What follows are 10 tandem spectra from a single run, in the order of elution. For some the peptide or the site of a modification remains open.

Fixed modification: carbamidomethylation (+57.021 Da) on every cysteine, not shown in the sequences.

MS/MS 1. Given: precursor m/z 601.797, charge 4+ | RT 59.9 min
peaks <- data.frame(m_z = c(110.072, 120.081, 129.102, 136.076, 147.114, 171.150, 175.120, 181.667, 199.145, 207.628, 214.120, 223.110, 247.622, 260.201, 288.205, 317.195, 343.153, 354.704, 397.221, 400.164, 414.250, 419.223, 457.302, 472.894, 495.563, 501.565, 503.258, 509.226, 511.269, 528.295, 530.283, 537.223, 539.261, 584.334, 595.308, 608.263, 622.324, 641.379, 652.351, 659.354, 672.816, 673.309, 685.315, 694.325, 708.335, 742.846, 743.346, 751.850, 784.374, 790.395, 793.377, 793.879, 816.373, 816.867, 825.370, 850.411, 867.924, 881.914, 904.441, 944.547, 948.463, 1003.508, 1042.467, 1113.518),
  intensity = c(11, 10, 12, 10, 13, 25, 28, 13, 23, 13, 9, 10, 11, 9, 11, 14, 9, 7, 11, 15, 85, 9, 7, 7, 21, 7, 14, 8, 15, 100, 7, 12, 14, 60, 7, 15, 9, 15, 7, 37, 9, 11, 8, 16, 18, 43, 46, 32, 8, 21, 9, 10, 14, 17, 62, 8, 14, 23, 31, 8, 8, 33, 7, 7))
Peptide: FDHHAPERPQEASM[Oxidation]LLNPAAR isolated at M+1 [0.99]
Formula: C103H159N33O32S | Share of listed intensity explained: 53% | Order not shown by the fragments: F1-H3, P6-E11
Peak assignments:
110.072,imm. H
120.081,imm. F
175.120,y1
207.628,y4++
317.195,y3
397.221,y4-NH3
400.164,b3
414.250,y4
501.565,b13+++
511.269,y5-NH3
528.295,y5
530.283,y10++
537.223,b4
608.263,b5
641.379,y6
672.816,b11++
708.335,b12++
742.846,b13-H2O++
743.346,b13-NH3++
751.850,b13++
816.373,b14-H2O++
816.867,b14-NH3++
825.370,b14++
881.914,b15++

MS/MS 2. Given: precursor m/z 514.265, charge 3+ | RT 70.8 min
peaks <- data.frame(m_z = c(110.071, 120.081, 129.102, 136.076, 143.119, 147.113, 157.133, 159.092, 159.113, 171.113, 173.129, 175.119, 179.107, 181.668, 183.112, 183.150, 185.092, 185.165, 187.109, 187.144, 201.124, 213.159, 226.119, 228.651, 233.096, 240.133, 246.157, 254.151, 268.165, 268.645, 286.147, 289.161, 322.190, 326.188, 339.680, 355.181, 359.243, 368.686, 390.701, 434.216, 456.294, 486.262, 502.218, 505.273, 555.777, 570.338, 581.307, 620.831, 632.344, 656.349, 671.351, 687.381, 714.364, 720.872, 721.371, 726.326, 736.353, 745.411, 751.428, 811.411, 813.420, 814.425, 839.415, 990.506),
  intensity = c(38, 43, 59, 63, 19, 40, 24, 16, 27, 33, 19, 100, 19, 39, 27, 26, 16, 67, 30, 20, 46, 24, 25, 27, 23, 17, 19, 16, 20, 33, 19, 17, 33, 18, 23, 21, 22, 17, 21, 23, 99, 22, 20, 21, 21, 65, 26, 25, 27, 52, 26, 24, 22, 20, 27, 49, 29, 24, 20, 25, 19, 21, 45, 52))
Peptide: MLAHDTGLMNPIAR isolated at M+1 [0.99]
Formula: C65H110N20O19S2 | Share of listed intensity explained: 26% | Order not shown by the fragments: M1-G7
Peak assignments:
110.071,imm. H
175.119,y1
228.651,y4++
246.157,y2
322.190,internal-LAH
359.243,y3
456.294,y4
570.338,y5
726.326,b7
811.411,a8
839.415,b8

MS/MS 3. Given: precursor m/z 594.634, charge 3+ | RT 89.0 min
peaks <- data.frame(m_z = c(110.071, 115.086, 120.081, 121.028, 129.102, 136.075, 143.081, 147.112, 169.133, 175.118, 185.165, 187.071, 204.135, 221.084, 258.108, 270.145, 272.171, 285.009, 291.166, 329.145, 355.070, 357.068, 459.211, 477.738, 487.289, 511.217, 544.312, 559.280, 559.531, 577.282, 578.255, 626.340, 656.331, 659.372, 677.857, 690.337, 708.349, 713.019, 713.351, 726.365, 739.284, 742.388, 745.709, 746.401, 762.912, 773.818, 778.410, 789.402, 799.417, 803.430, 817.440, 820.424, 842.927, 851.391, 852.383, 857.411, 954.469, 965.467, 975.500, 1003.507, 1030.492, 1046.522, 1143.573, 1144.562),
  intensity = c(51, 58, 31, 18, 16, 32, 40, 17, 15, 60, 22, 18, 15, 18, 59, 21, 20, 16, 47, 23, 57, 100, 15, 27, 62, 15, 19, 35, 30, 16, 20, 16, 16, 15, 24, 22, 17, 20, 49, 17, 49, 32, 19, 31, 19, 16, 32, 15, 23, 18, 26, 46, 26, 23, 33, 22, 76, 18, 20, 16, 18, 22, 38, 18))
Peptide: AADAVSEALLASATPVSGK and an aluminium ion in place of three protons (+23.958 Da), position not fixed by the fragments [0.90]
Peak assignments:
115.086,a2
129.102,y1-H2O
143.081,b2
147.112,y1
204.135,y2
258.108,b3
270.145,internal-ATP
291.166,y3
329.145,b4
487.289,y5
659.372,y7
739.284,b8
746.401,y8
817.440,y9

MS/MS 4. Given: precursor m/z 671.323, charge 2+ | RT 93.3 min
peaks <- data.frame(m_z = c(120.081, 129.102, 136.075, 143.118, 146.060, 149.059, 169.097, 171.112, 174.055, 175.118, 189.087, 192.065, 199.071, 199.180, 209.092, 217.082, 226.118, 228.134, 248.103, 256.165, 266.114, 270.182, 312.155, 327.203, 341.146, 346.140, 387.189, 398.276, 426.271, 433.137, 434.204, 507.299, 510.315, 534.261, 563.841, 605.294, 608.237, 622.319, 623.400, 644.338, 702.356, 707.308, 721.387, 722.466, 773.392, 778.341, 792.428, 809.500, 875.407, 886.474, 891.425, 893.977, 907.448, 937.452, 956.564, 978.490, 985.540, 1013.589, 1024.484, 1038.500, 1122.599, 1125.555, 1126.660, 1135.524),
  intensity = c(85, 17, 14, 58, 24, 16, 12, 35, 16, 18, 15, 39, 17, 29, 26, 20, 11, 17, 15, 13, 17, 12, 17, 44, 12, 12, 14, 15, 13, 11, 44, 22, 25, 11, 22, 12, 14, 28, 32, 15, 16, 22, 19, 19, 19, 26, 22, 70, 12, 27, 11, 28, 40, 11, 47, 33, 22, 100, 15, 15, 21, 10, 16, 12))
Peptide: ESFADAVSW[Dioxidation]VAK [0.85]
Formula: C60H88N14O21 | Share of listed intensity explained: 22% | Order not shown by the fragments: E1-S2, S8-K12
Peak assignments:
120.081,imm. F
129.102,y1-H2O
189.087,a2
199.071,b2-H2O
217.082,b2
346.140,b3-H2O
605.294,y5-NH3
622.319,y5
721.387,y6
792.428,y7
907.448,y8
978.490,y9
1125.555,y10

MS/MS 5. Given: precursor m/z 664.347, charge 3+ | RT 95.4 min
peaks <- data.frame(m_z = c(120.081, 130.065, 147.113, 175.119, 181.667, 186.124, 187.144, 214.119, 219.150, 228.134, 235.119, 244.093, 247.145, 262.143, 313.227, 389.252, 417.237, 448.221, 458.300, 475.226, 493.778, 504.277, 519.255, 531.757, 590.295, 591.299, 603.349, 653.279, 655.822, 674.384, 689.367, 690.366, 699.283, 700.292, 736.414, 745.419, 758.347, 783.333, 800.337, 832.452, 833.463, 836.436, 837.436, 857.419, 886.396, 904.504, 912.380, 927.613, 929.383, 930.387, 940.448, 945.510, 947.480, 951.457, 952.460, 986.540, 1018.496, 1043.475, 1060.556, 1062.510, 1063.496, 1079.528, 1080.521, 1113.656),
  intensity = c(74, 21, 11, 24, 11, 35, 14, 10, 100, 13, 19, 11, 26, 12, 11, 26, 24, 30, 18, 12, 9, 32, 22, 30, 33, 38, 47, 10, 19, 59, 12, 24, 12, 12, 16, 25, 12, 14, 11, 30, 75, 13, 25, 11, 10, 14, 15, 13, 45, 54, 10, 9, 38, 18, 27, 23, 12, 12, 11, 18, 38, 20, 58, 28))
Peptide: GDHALTYVTQAPPVFFAR isolated at M+1 [0.85]
Formula: C93H136N24O25 | Share of listed intensity explained: 19% | Order not shown by the fragments: G1-Y7, T9-Q10, P13-A17
Peak assignments:
120.081,imm. F
175.119,y1
417.237,y7++
689.367,y12-H2O++
736.414,y6
758.347,b7
832.452,y15-NH3++
833.463,y7
857.419,b8
904.504,y8
940.448,b9-H2O

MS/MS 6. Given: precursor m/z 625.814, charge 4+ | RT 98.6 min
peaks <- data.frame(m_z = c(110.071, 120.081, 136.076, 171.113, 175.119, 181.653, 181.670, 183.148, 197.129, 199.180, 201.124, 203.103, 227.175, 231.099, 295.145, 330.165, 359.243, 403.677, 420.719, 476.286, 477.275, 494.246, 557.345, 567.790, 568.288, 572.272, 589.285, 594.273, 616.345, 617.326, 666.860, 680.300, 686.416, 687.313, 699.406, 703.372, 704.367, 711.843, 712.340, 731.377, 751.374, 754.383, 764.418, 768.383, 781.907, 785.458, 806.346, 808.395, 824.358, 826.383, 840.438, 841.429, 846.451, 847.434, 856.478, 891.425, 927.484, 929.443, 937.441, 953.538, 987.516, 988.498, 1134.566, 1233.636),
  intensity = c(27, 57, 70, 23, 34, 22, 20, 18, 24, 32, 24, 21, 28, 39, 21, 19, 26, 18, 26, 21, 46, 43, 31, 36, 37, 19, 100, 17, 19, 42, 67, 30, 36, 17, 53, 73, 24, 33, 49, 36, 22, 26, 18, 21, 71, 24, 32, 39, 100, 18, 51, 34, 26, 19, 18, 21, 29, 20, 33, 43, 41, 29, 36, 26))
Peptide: HQEVADSGITEVVFFHSAADALR isolated at M+1 [0.99]
Formula: C110H167N31O36 | Share of listed intensity explained: 50% | Order not shown by the fragments: H1-D6, S7-G8, A18-D20, A21-L22
Peak assignments:
110.071,imm. H
120.081,imm. F
171.113,internal-VA
175.119,y1
203.103,internal-TE-CO
231.099,internal-TE
295.145,internal-FF
330.165,internal-TEV
359.243,y3
403.677,b8-H2O++
420.719,y8++
494.246,y9++
567.790,y10++
568.288,y10++ 13C
616.345,y6
617.326,y11++
666.860,y12++
680.300,b6
703.372,y7
731.377,y13++
781.907,y14++
806.346,b8-H2O
824.358,b8
840.438,y8
937.441,b9
987.516,y9
1134.566,y10
1233.636,y11

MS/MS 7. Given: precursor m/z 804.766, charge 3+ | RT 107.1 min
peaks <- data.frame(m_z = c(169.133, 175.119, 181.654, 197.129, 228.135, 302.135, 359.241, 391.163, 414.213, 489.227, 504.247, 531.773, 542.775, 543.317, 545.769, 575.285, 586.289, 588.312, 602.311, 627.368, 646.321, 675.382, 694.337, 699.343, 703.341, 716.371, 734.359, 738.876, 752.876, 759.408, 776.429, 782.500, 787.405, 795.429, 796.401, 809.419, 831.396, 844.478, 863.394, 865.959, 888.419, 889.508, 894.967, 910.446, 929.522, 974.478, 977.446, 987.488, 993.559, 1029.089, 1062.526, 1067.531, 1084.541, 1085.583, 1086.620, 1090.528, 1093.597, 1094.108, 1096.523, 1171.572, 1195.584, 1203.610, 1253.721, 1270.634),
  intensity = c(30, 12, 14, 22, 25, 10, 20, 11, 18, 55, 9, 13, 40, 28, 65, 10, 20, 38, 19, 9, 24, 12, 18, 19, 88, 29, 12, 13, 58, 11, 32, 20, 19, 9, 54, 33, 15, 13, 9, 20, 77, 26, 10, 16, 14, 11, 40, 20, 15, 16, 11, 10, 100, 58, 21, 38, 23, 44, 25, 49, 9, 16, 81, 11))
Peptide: W[Dioxidation]TAIAAIDEGVPAPVLTTALQSR [0.85]
Formula: C107H174N28O35 | Share of listed intensity explained: 15% | Order not shown by the fragments: W1-A3, D8-V11, P12-A13, P14-V15, T18-S22
Peak assignments:
175.119,y1
391.163,b3
504.247,b4
543.317,y10++
575.285,b5
627.368,y12++
646.321,b6
675.382,y6
759.408,b7
776.429,y7
889.508,y8
1253.721,y12

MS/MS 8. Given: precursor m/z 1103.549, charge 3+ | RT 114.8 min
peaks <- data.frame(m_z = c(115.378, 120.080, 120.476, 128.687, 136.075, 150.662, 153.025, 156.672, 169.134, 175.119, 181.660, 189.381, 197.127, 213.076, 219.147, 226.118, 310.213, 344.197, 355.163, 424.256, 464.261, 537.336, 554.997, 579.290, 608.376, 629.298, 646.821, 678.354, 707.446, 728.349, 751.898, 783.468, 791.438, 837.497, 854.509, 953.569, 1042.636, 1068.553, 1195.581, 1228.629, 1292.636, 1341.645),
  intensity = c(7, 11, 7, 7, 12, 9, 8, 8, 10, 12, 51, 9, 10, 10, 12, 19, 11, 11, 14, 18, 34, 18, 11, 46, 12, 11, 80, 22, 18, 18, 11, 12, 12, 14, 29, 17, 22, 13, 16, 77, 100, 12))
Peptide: VFPVLNLAVGGSGGGDPATGSYPQEM[Oxidation]LVDW[Trp->Kynurenin]VR [0.40]
Peak assignments:
120.080,imm. F
136.075,imm. Y
169.134,internal-PV-CO
175.119,y1
197.127,internal-PV
219.147,a2
226.118,internal-PQ
310.213,internal-PVL
344.197,b3
355.163,internal-PQE
424.256,internal-PVLN
464.261,y3
537.336,internal-PVLNL
579.290,y4
608.376,internal-PVLNLA
646.821,y10++
678.354,y5
728.349,y11++
783.468,b7
791.438,y6
837.497,b8-NH3
854.509,b8
953.569,b9
1195.581,y9
1228.629,y10-CH4SO
1292.636,y10

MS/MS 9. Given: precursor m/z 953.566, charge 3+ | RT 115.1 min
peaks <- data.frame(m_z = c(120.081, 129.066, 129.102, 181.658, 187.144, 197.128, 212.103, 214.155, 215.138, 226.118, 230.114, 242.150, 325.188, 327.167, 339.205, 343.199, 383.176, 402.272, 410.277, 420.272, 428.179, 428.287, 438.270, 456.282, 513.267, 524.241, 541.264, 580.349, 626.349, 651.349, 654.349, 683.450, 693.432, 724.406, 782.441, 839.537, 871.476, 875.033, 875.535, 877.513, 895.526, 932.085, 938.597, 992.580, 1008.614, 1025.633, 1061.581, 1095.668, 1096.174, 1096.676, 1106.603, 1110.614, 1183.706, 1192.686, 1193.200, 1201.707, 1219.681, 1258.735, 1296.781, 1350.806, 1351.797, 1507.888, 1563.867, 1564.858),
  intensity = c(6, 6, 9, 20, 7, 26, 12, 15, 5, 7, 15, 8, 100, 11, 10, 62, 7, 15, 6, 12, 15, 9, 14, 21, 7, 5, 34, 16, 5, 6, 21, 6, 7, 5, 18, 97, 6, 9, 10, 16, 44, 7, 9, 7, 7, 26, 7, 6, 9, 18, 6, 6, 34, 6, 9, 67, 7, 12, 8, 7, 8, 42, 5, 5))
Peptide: LTQLPDTNIIKLPNISASVPQLVAAIK isolated at M+1 [0.99]
Formula: C130H225N33O38 | Share of listed intensity explained: 75% | Order not shown by the fragments: L1-T2, P5-D6, T7-I10, K11-L12, P13-N14, P20-V23, A24-K27
Peak assignments:
129.102,y1-H2O
187.144,a2
197.128,b2-H2O
212.103,internal-PN
214.155,internal-QL-CO
215.138,b2
226.118,internal-PQ
230.114,internal-TQ
242.150,internal-QL
325.188,b3-H2O
339.205,internal-QLP
343.199,b3
402.272,y4
420.272,y8++
428.179,internal-PDTN
428.287,a4
438.270,b4-H2O
456.282,b4
541.264,internal-PDTNI
580.349,internal-PQLVAA
654.349,internal-PDTNII
839.537,y8
875.033,y17++
875.535,y17++ 13C
938.597,y9
1008.614,y10-NH3
1025.633,y10
1095.668,y21++
1096.174,y21++ 13C
1096.676,y11
1183.706,y12
1193.200,y23-NH3++
1201.707,y23++
1296.781,y13
1350.806,b12
1507.888,y15

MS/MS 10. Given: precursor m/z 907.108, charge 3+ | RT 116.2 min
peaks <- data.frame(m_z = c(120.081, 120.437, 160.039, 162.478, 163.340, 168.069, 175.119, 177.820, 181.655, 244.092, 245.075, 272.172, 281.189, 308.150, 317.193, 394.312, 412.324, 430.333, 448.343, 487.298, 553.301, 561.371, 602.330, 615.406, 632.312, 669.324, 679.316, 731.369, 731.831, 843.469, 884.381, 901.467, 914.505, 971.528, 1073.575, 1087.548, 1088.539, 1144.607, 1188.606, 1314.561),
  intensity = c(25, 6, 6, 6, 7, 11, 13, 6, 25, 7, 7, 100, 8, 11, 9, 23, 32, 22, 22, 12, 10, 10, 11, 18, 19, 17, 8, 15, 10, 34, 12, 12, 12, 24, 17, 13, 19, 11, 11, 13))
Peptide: VPVEADDGTWDEFIATGAGALDAVAAR isolated at M+2 [0.90]
Formula: C119H181N31O42 | Share of listed intensity explained: 24% | Order not shown by the fragments: V1-E12, F13-T16, G19-L21, A23-V24
Peak assignments:
120.081,imm. F
175.119,y1
317.193,y3
487.298,y5
602.330,y6
843.469,y9
914.505,y10
971.528,y11
1314.561,b12

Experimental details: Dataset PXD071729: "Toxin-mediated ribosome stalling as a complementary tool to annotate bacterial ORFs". Biological source: Mycobacterium tuberculosis H37Rv. Enzyme used for proteolysis: trypsin. Acquisition was done on Orbitrap Eclipse.